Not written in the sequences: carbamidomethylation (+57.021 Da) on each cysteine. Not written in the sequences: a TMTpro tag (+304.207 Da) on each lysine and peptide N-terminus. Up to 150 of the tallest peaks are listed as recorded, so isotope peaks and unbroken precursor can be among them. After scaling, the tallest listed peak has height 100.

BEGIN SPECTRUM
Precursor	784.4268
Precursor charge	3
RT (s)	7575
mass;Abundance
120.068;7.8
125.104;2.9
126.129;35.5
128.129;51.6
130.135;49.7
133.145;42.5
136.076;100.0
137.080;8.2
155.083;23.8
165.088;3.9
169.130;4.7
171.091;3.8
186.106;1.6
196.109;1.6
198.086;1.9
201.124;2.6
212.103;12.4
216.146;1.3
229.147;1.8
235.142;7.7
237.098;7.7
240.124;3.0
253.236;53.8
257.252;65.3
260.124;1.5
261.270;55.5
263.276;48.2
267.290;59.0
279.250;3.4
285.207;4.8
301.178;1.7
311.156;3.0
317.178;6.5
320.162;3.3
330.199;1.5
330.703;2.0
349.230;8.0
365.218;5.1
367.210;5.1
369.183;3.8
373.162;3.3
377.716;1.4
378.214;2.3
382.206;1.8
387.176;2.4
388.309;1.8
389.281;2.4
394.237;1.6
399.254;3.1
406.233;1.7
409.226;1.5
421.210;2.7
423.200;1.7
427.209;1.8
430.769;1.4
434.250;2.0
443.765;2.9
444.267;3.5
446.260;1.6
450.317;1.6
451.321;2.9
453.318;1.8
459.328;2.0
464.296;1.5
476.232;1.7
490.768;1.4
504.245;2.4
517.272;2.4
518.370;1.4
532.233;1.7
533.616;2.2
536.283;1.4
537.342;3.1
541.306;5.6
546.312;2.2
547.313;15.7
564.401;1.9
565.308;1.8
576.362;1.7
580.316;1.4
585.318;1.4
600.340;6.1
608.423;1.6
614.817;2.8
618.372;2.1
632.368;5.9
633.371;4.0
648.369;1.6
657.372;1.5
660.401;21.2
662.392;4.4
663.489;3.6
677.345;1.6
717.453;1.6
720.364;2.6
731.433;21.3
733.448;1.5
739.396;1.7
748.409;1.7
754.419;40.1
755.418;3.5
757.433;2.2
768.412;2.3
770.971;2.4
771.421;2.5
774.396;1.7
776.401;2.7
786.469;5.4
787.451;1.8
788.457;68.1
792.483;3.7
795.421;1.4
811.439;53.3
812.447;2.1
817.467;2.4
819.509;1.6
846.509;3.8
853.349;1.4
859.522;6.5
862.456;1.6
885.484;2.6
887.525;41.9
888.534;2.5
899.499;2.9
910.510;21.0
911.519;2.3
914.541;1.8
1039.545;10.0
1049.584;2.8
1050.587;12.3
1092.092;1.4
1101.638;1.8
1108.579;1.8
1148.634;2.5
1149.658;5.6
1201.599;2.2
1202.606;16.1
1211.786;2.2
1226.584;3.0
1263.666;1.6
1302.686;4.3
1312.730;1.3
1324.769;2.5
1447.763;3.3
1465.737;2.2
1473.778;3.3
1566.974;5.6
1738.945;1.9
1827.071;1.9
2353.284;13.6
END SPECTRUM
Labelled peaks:
* 600.340 = y6
* 657.372 = y7 +G
* 754.419 = y8 +P
* 377.716 = y8^2
* 811.439 = y9 +G
* 910.510 = y10 +V
* 1039.545 = y11 +E
* 1202.606 = y12 +Y
* 547.313 = b3 +AGN
* 660.401 = b4 +L
* 731.433 = b5 +A
* 788.457 = b6 +G
* 887.525 = b7 +V
* 1050.587 = b8 +Y
* 1149.658 = b9 +V
* 1312.730 = b10 +Y
* 771.421 = b6-NH3
* 212.103 = int. GPG
* 320.162 = int. GVY
* 136.076 = immonium Y
* 126.129 = reporter
* 128.129 = reporter
* 130.135 = reporter
* 133.145 = reporter
* 137.080 = immonium Y 13C
* 755.418 = y8 13C
* 812.447 = y9 13C
* 888.534 = b7 13C
* 911.519 = y10 13C
Candidate peptides:
* AGNLAGVYVYEVGPGPGGITR (prob. 99%)
Precursor error: -0.9 ppm
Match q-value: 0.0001
Residues the ladder does not order: A1-N3, P16-R21

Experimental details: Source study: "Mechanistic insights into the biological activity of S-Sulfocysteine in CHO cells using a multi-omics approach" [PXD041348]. Biological source: Cricetulus griseus. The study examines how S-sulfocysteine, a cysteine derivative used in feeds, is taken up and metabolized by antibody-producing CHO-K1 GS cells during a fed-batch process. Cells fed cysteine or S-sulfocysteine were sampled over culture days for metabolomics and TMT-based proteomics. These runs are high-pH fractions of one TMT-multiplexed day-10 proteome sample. Conditions of this sample: run type: fraction series; strain: CHO-K1 GS; material: cells; extract: tryptic peptides, high pH reversed-phase fraction; fraction: fraction 3. Digestion was done with trypsin. Acquired on timsTOF Pro.